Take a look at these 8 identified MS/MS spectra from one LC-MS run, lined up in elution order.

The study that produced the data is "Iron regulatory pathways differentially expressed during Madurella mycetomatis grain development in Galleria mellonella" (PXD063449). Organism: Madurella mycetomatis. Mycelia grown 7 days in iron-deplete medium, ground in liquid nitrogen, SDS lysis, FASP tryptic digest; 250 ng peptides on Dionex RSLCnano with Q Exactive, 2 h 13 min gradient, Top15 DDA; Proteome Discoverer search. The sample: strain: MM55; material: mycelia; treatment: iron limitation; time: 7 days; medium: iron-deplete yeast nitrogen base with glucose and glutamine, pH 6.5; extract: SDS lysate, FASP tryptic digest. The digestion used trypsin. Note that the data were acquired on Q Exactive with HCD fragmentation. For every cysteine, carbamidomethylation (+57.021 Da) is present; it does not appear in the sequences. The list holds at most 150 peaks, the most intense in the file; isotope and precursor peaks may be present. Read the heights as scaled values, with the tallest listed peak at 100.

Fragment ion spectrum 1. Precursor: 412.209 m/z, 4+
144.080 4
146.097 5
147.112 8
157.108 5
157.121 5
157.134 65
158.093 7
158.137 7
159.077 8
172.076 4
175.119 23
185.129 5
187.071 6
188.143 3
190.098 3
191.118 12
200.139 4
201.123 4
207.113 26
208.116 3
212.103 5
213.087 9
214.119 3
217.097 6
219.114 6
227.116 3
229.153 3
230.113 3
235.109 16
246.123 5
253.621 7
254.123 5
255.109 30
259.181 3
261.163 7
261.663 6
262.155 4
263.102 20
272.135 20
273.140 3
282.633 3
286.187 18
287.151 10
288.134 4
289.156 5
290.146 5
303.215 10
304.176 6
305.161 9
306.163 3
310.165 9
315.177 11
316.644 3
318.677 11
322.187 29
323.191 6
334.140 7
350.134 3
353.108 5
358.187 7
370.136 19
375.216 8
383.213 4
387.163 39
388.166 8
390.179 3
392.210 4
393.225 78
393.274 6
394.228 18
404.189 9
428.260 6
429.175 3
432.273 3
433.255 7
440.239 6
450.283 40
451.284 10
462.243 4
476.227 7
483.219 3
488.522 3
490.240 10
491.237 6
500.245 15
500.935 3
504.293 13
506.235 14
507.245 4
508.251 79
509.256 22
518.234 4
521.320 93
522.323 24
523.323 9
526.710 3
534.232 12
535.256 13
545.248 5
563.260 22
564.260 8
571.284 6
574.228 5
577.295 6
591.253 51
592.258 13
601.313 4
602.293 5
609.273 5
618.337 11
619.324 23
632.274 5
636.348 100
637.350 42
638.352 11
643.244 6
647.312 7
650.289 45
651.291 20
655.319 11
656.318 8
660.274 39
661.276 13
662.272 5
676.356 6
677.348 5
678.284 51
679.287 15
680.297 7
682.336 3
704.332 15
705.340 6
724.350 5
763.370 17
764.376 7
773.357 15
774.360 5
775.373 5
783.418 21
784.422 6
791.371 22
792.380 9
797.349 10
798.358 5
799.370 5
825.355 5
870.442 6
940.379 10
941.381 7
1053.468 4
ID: AIDRDFGSFDAFRK at M+1 - confident, 99%
Molecular formula: C74H109N21O22
Matched intensity: 36%
Species: Madurella mycetomatis
What each peak is:
y5 636.35
y4 521.32
a2 157.13
y5 isotope 637.35
y3 450.28
int DRD 387.16
y4 isotope 522.32
y5-NH3 619.32
y6 783.42
y2-NH3 286.19
b13^3 500.25
y4-NH3 504.29
int DRDF 534.23
y5^2 318.68
y5 2nd isotope 638.35
y5-H2O 618.34
y3 isotope 451.28
int DAFR 490.24
y2 303.22
y4 2nd isotope 523.32
y5-NH3^2 310.17
y1 147.11
int AFR 375.22
int DRD isotope 388.17
y4^2 261.16
int RDFG 476.23
y3-NH3 433.26
int FDA 334.14
a2 isotope 158.14
y4^2 isotope 261.66
y6 isotope 784.42
b5 571.28
y7 870.44
b2 185.13
b7 775.37
y6^2 392.21
y3-H2O 432.27
int SFD 350.13

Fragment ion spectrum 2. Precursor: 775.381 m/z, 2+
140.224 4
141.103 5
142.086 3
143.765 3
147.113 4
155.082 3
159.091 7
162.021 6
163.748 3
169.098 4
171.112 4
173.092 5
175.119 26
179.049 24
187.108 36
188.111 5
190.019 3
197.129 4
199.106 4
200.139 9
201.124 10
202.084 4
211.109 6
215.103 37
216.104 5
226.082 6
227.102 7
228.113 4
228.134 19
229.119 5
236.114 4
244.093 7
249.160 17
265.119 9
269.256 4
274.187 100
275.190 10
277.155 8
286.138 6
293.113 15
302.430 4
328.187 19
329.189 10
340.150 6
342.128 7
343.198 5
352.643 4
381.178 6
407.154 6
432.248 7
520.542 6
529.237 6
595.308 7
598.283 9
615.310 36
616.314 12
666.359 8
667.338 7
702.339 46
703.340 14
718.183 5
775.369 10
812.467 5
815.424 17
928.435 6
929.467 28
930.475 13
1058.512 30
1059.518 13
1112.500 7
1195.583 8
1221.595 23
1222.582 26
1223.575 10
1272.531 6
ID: DVIYENLSPEDVR at M+1 - confident, 99%
Molecular formula: C67H105N17O25
Matched intensity: 66%
Species: Madurella mycetomatis
What each peak is:
y2 274.19
y6 702.34
b2 215.10
y5 615.31
a2 187.11
y9 1058.51
y8 929.47
y1 175.12
b3 328.19
int NL 228.13
y7 815.42
int IY-CO 249.16
int YE 293.11
y6 isotope 703.34
y9 isotope 1059.52
y8 isotope 930.48
y5 isotope 616.31
y2 isotope 275.19
int LS 201.12
y5-NH3 598.28
int YE-CO 265.12
int NL-CO 200.14
int IY 277.16
int EN 244.09
int PED 342.13
int PE 227.10
int YEN 407.15
int EN-H2O 226.08
b2 isotope 216.10
a2 isotope 188.11
int PE-CO 199.11

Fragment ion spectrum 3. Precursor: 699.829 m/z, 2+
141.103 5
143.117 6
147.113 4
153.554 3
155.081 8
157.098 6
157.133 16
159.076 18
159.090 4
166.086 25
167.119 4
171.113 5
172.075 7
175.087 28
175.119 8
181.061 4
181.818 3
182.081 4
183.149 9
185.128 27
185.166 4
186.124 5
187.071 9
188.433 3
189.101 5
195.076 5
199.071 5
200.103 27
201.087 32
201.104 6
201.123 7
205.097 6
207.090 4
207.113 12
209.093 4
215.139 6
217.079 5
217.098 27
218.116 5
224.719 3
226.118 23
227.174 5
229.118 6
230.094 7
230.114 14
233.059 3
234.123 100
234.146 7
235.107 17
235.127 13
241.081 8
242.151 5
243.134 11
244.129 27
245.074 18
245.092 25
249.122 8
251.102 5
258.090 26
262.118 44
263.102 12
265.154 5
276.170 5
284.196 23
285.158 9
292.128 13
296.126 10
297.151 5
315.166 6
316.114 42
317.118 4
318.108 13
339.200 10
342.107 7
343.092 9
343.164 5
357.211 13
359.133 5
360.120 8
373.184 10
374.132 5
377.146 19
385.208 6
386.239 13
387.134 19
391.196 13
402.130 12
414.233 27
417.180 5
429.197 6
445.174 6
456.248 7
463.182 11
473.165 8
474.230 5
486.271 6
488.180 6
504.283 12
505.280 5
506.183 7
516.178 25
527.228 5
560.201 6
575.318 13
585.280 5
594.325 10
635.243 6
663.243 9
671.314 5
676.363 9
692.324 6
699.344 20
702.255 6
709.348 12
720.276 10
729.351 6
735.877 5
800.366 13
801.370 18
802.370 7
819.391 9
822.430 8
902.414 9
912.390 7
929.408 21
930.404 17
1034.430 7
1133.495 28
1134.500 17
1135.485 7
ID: NFDEAIDKFTQA - confident, 99%
Molecular formula: C62H91N15O22
Matched intensity: 30%
Species: Madurella mycetomatis
What each peak is:
a2 234.12
b2 262.12
int DEA 316.11
y2-NH3 201.09
y2-H2O 200.10
b2-NH3 245.09
b3 377.15
int DKF 391.20
a2 isotope 235.13
int IDK 357.21
int IDKF 504.28
y6 709.35
int FDEA 463.18
y5 594.33
y7 822.43
b3-NH3 360.12
b4 506.18
y2-H2O isotope 201.10
y6-NH3 692.32
b5-NH3 560.20
b4-H2O 488.18
int DEAI 429.20
b3-H2O 359.13
y2 218.12
int DEA isotope 317.12

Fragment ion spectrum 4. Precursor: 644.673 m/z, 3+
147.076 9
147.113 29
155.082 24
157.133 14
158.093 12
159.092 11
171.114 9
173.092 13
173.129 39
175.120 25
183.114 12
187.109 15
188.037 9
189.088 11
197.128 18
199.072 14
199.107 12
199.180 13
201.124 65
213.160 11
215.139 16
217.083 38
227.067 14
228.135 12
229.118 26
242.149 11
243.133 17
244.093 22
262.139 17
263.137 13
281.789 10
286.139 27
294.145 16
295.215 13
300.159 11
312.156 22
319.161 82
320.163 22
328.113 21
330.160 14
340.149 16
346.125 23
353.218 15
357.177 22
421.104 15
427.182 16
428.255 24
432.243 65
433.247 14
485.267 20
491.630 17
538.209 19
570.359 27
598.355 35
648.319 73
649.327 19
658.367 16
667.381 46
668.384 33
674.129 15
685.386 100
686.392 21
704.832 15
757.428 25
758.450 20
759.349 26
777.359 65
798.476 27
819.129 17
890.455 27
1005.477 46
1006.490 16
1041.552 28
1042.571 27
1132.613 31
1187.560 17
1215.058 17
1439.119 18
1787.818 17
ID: KALDGLSIQDLESEIGDK at M+1 - confident, 99%
Molecular formula: C82H139N21O32
Matched intensity: 66%
Species: Madurella mycetomatis
What each peak is:
b7 685.39
y3 319.16
y6 648.32
y7 777.36
y4 432.24
int LS 201.12
b7-H2O 667.38
y9 1005.48
int LS-CO 173.13
int ES 217.08
b6 598.36
b7-H2O isotope 668.38
y1 147.11
b10 1041.55
a6 570.36
y8 890.46
int LDG 286.14
b8 798.48
y7-H2O 759.35
int LD 229.12
b4 428.26
int ESE 346.13
int QD 244.09
y3 isotope 320.16
int IQD 357.18
int ESE-H2O 328.11
b7 isotope 686.39
b5 485.27
y6 isotope 649.33
y2 262.14
int LE 243.13
int LE-CO 215.14
int ES-H2O 199.07
y4 isotope 433.25
b3-H2O 295.22
b2-NH3 183.11
int IQ 242.15
int ES-CO 189.09
int GL 171.11

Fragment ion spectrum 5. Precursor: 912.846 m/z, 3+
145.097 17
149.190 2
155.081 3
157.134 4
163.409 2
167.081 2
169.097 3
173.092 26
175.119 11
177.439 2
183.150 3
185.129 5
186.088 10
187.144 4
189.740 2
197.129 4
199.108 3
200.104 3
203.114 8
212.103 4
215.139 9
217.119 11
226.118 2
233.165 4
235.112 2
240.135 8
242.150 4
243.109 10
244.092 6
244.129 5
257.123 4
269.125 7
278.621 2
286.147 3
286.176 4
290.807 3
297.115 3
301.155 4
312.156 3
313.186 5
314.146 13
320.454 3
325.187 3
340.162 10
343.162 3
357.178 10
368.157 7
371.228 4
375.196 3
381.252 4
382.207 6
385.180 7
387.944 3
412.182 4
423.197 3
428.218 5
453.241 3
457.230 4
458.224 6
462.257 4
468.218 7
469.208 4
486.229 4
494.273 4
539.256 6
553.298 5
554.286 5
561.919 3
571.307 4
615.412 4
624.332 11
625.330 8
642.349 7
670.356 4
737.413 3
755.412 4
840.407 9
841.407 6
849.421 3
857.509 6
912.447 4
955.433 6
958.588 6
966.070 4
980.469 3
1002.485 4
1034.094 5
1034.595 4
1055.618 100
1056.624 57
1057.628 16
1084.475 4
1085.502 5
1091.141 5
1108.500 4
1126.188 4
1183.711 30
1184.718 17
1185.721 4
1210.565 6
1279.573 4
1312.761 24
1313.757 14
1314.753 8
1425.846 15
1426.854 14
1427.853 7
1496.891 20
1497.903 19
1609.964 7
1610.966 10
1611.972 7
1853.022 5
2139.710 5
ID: TAAGGQAITLDQLALEKPTGANTLLLR - confident, 99%
Molecular formula: C119H206N34O39
Matched intensity: 69%
Species: Madurella mycetomatis
What each peak is:
y10 1055.62
y10 isotope 1056.62
y11 1183.71
b2 173.09
y12 1312.76
y14 1496.89
y14 isotope 1497.90
a2 145.10
y11 isotope 1184.72
y10 2nd isotope 1057.63
y13 1425.85
y12 isotope 1313.76
y13 isotope 1426.85
int AGGQ 314.15
y1 175.12
b5-H2O 340.16
y15 isotope 1610.97
int LDQ 357.18
int GGQ 243.11
int GQ 186.09
int IT 215.14
y12 2nd isotope 1314.75
y15 1609.96
y13 2nd isotope 1427.85
b6-H2O 468.22
y15 2nd isotope 1611.97
int TLDQ 458.22
b7-H2O 539.26
int DQ 244.09
y8 857.51
b3 244.13
int QAI 313.19
int AI 185.13
y17 1853.02
y19^2 1034.09
int IT-H2O 197.13
y5 615.41
int IT-CO 187.14
int GQA 257.12
int AIT 286.18
y11 2nd isotope 1185.72
b8 670.36
int QL 242.15
int AI-CO 157.13
y19^2 isotope 1034.60
b6 486.23
int LEK 371.23
b4 301.16
b6-NH3 469.21
b2-H2O 155.08
int QA 200.10
int PT 199.11
b3-H2O 226.12

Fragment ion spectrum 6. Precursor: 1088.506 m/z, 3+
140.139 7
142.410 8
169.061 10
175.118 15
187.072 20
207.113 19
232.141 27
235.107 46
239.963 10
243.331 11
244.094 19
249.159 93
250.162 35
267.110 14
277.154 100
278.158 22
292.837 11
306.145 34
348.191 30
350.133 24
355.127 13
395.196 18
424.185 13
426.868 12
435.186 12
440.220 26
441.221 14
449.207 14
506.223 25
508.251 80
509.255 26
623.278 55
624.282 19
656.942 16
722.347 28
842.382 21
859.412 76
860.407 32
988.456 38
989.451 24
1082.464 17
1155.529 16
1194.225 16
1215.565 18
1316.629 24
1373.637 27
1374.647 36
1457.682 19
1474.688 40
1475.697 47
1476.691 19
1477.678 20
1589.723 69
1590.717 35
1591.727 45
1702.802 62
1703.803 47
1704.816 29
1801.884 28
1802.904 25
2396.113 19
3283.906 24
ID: YLYAAEGGEGVDAYVIDTGTNIEHVDFEGR at M+3 - confident, 99%
Molecular formula: C144H210N36O51
Matched intensity: 83%
Species: Madurella mycetomatis
What each peak is:
b2 277.15
a2 249.16
y4 508.25
y7 859.41
y14 1589.72
y15 1702.80
y5 623.28
y13 isotope 1475.70
y15 isotope 1703.80
int YA 235.11
y14 2nd isotope 1591.73
y13 1474.69
y8 988.46
y12 isotope 1374.65
y14 isotope 1590.72
a2 isotope 250.16
int YAA 306.15
int LYA 348.19
y15 2nd isotope 1704.82
y16 1801.88
y6 722.35
y12 1373.64
y2 232.14
b3 440.22
y4 isotope 509.26
y11 1316.63
y8 isotope 989.45
int DAY 350.13
b2 isotope 278.16
y7-NH3 842.38
int EG 187.07
y5 isotope 624.28
y13 2nd isotope 1476.69
int YA-CO 207.11
y13-NH3 1457.68
int EGG 244.09
y10 1215.57
y1 175.12
int VDAY 449.21
b3 isotope 441.22
int EH 267.11
int YAAE 435.19
int EG-H2O 169.06

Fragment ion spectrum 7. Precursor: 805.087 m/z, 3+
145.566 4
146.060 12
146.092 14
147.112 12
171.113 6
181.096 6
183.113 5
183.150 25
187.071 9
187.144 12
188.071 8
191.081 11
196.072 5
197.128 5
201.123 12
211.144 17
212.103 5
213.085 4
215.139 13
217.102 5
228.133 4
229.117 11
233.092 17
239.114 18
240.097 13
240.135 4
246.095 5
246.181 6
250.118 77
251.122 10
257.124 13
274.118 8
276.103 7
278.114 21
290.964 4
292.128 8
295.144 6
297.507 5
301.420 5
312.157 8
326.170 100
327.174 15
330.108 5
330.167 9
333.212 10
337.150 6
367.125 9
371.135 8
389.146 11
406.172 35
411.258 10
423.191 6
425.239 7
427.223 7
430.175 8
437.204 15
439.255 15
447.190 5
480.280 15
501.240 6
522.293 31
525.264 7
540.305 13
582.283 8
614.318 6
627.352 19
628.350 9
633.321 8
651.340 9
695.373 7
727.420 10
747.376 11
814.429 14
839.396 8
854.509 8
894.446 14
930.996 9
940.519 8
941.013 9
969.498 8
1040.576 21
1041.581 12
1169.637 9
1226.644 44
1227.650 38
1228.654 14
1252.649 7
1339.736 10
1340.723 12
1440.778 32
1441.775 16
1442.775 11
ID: NYQQPLDITIGEGEKVFFSVK at M+1 - confident, 99%
Molecular formula: C111H170N26O34
Matched intensity: 51%
Species: Madurella mycetomatis
What each peak is:
int PLD 326.17
a2 250.12
y11 1226.64
y11 isotope 1227.65
b3 406.17
y13 1440.78
y9 1040.58
b2 278.11
y5 627.35
y13 isotope 1441.78
y4 480.28
int PLD isotope 327.17
int PLDI 439.26
y11 2nd isotope 1228.65
int PLDIT 540.31
y9 isotope 1041.58
y1 147.11
b3-NH3 389.15
y13 2nd isotope 1442.78
a2 isotope 251.12
y12 1339.74
y3 333.21
int DIT 330.17
y5 isotope 628.35
y10 1169.64
y17-H2O^2 931.00
y7 854.51
int DIT-H2O 312.16
y2 246.18

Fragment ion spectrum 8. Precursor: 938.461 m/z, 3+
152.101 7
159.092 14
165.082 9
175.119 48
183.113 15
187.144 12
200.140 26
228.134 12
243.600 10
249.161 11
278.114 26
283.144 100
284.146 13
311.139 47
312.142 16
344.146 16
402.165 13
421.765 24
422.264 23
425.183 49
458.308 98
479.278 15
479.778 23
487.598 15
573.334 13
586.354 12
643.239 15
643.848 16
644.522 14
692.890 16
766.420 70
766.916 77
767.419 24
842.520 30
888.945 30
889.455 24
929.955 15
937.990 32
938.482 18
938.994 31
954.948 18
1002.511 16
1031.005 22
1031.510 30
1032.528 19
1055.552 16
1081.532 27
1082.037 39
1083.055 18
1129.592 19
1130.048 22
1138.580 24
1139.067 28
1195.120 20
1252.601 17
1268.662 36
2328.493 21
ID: FYNLNTGEVEDFVGGVDDLRDGLIR - confident, 99%
Molecular formula: C124H189N33O42
Matched intensity: 67%
Species: Madurella mycetomatis
What each peak is:
a2 283.14
y4 458.31
y14^2 isotope 766.92
y14^2 766.42
b3 425.18
y1 175.12
b2 311.14
y20^2 isotope 1082.04
y12-NH3 1268.66
y19^2 isotope 1031.51
y7 842.52
y20^2 1081.53
int NL-CO 200.14
int YN 278.11
y7^2 421.77
y14^2 2nd isotope 767.42
y7^2 isotope 422.26
y19^2 1031.01
y21-NH3^2 1130.05
y22^2 1195.12
y18^2 1002.51
int VED 344.15
b2 isotope 312.14
y13^2 692.89
y9-NH3 1055.55
y8^2 479.28
int NTGE 402.17
y5 573.33
a2 isotope 284.15
int NL 228.13